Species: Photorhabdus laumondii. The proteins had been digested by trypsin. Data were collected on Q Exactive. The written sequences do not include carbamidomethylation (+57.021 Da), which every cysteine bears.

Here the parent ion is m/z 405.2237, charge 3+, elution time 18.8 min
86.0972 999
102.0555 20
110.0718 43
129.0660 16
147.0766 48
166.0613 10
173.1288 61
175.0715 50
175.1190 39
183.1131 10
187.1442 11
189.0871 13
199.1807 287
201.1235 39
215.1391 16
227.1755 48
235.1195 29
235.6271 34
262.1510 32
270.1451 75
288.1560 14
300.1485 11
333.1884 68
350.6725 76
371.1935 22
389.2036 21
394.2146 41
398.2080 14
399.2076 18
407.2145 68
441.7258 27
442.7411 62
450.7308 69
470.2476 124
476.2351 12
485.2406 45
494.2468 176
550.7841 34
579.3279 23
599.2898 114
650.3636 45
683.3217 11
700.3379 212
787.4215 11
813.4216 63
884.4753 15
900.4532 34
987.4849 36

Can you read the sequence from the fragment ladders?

The precursor's neutral mass is 1212.649 Da, given m/z 405.2237 and charge 3+.

y ions in order from the C-terminus, measured from water plus a proton (19.018):
y1 175.1190: +156.1012 = R
y2 262.1510: +87.0320 = S
y3 333.1884: +71.0374 = A
y4 470.2476: +137.0592 = H
y5 599.2898: +129.0422 = E
y6 700.3379: +101.0481 = T
y7 813.4216: +113.0837 = L/I
y8 900.4532: +87.0316 = S
y9 987.4849: +87.0317 = S
From the end of the y ladder to the whole peptide (MH+): 226.17 = tentatively L/I + L/I

Partial sequence: (226.17 Da)SSLTEHASR. Read L as L or I.

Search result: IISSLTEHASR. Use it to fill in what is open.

The gap of 226.17 is II, calculated 226.168.
The peptide's calculated mass is 1212.646 Da.

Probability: 0.99
Labelled peaks: 175.1190 y1; 262.1510 y2; 333.1884 y3; 470.2476 y4; 235.6271 y4^2; 599.2898 y5; 300.1485 y5^2; 700.3379 y6; 350.6725 y6^2; 813.4216 y7; 407.2145 y7^2; 900.4532 y8; 450.7308 y8^2; 987.4849 y9; 494.2468 y9^2; 550.7841 y10^2; 227.1755 b2; 398.2080 y7-H2O^2; 441.7258 y8-H2O^2; 485.2406 y9-H2O^2; 199.1807 a2; 147.0766 internal SS-CO; 173.1288 internal IS-CO; 175.0715 internal SS; 183.1131 internal IS-H2O; 187.1442 internal LT-CO; 201.1235 internal IS; 215.1391 internal LT; 270.1451 internal ISS-H2O; 288.1560 internal ISS; 389.2036 internal SSLT; 86.0972 imm(L/I); 102.0555 imm(E); 110.0718 imm(H)